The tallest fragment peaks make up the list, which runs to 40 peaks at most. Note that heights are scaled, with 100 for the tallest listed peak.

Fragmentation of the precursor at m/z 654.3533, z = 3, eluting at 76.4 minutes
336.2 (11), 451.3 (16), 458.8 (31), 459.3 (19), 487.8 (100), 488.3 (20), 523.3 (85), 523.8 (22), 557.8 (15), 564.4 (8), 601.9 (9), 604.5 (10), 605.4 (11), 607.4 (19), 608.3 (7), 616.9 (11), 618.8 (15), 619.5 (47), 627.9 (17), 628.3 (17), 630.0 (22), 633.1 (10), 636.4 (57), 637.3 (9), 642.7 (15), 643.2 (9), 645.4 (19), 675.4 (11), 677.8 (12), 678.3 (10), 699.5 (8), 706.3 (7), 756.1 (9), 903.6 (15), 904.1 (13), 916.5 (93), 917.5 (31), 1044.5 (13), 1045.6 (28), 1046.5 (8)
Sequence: (tmtpro)-DIAAGGQGAPLVSMVDR
Confidence in the match: 0.90
Modifications: a TMTpro tag on the N-terminus; Chemical formula: C77[13C]7H142N22[15N]2O27S; Backbone bonds with an ion: 7 of 16; Taxon: Streptomyces formicae; Measured neutral mass: 1960.038 Da
Peaks accounted for:
458.8	y8++
487.8	b8++
523.3	b9++ or y10++
604.5	b3
607.4	y5
608.3	y5 iso1
619.5	b11-H2O++
628.3	b11++
675.4	b4
677.8	b12++
706.3	y6
916.5	y8
1044.5	y10
1045.6	b9
1046.5	b9 iso1

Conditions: Material from Streptomyces formicae was analysed. Sample details: material: whole-cell biomass; medium: SFM agar; time: 5 days growth. The peptides result from digestion with trypsin. The fragmentation method was CID, and the measurements were made on Orbitrap Eclipse. Expect fragment mass errors of up to 0.5 m/z.